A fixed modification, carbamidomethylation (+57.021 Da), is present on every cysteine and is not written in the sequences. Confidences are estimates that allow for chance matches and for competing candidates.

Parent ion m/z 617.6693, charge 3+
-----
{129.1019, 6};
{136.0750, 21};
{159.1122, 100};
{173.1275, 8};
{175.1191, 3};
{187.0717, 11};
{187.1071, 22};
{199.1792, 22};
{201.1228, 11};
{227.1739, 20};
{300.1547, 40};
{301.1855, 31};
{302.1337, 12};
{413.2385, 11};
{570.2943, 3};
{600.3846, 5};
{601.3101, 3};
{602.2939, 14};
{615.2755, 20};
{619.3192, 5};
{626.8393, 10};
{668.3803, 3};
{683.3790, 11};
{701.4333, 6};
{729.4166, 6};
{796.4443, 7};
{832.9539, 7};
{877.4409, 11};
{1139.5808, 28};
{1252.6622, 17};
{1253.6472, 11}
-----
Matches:
1. SVDALLIDDIQFFARK [0.90]
Modified residues: none | Formula: C85H135N21O25 | Bond coverage: 7 of 15 | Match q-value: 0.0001 | Source protein: Chromosomal replication initiator protein DnaA (dnaA, P0A116) | Position in protein: 267-282 | Neutral mass: 1849.986 Da | Residues whose order the peaks leave open: S1-V2, A4-L5, D8-I10, F12-K16
Marked peaks: y1-H2O (129.1019), a2 (159.1122), internal DA (187.0717), b2 (187.1071), internal LL-CO (199.1792), internal LL (227.1739), internal DAL (300.1547), b3 (302.1337), internal DALL (413.2385), y9^2+ (570.2943), y10^2+ (626.8393), y5 (668.3803), y11^2+ (683.3790), y6 (796.4443), y14^2+ (832.9539), y9 (1139.5808), y10 (1252.6622)

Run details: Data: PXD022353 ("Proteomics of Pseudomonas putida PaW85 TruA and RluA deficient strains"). In terms of species, the sample is from Pseudomonas putida KT2440. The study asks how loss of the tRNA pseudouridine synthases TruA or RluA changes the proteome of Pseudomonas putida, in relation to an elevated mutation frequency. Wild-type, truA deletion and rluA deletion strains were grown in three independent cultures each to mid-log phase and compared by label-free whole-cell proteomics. Recorded for this sample: strain: PaW85 (KT2440 isogenic); material: whole cells; genotype: rluA deletion; medium: M9 glucose + casamino acids; time: mid-log phase. Proteins were proteolysed with trypsin. The instrument used was LTQ Orbitrap XL.